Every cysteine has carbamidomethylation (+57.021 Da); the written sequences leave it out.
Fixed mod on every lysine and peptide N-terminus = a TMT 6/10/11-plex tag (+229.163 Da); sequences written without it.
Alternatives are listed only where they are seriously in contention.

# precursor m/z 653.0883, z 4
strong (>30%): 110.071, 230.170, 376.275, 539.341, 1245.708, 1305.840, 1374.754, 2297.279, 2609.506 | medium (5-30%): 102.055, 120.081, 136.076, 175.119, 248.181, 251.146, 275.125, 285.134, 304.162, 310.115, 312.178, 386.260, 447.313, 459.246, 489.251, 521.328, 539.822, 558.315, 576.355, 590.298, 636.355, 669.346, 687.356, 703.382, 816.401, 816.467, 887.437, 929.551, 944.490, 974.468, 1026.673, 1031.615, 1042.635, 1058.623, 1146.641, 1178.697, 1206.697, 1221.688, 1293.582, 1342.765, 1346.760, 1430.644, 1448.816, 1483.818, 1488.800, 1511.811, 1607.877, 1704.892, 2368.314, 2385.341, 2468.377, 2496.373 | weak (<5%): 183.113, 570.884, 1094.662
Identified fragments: 175.119 (y1+) | 312.178 (y2+) | 459.246 (y3+) | 558.315 (y4+) | 687.356 (y5+) | 816.401 (y6+) | 887.437 (y7+) | 974.468 (y8+) | 1293.582 (y11+) | 1430.644 (y12+) | 489.251 (b3+) | 590.298 (b4+) | 703.382 (b5+) | 816.467 (b6+) | 929.551 (b7+) | 1042.635 (b8+) | 1488.800 (b12+) | 669.346 (y5-H2O+) | 1704.892 (b14-H2O+) | 310.115 (int HGD) | 102.055 (imm E) | 110.071 (imm H) | 120.081 (imm F) | 230.170 (cleaved tag)
Best hit: SGDTLLLLHHGDFSAEEVFHR (prob. 99%)
PTMs: only the fixed ones | Monoisotopic mass: 2608.3237 Da | Protein's organism: Homo sapiens | Measured neutral mass: 2608.324 Da

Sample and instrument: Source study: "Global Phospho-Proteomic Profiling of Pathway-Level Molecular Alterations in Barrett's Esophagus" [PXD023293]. Biological source: Homo sapiens. Recorded for this sample: material: esophageal biopsy; multiplexed: Barrett's esophagus, paired adjacent normal and non-Barrett's control biopsies. Enzyme: trypsin. The spectra were recorded on Q Exactive HF-X. Note that fragments of known charge are reported as if singly charged.